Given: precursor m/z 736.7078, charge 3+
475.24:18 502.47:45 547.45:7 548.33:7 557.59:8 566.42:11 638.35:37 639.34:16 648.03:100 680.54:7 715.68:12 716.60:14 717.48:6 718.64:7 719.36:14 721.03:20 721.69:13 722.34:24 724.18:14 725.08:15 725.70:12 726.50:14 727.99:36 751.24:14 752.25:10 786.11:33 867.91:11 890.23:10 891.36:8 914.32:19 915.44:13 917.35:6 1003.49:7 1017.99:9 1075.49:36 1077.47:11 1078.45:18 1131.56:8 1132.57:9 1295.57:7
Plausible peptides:
- [TMT6plex]-FGIGDGNLQYYLYNWR (secure, 99%)
Modified residues: a TMT 6/10/11-plex tag on the N-terminus
Chemical formula: C102[13C]4H147N24[15N]O27
Calculated mass: 2207.1003 Da
Mass error: +0.6 ppm
From protein: Glycylpeptide N-tetradecanoyltransferase 2 (Nmt2, O70311)
Position in protein: 500-515
Neutral mass: 2207.102 Da
Peak labels: 648.03 [b(10)^2], 502.47 [b(8)^2], 638.35 [y(4)], 786.11 [b(12)^2], 914.32 [y(6)], 475.24 [y(3)], 639.34 [y(4) isotope], 719.36 [b(5)], 751.24 [y(5)], 915.44 [y(6) isotope], 566.42 [b(9)^2], 1077.47 [y(7)], 867.91 [b(13)^2], 890.23 [b(7)], 1017.99 [b(15)^2], 1131.56 [b(9)], 547.45 [b(3)], 1003.49 [b(8)]

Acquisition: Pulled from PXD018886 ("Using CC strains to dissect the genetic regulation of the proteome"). Taxon: Mus musculus. Liver lysed in urea/EPPS, reduced, alkylated, Lys-C/trypsin digested, TMT11plex labelled with pooled reference channel, basic pH reversed-phase fractionation (12 of 24 fractions), nanoLC on Accucore C18, Orbitrap Fusion Lumos SPS-MS3. Sample conditions: material: liver; strain: Collaborative Cross inbred strains (mixed); mixed: 10 Collaborative Cross mice of both sexes plus pooled reference channel. Proteins were proteolysed with trypsin. Measured on Orbitrap Fusion Lumos (CID). Fragment tolerance: 0.5 m/z.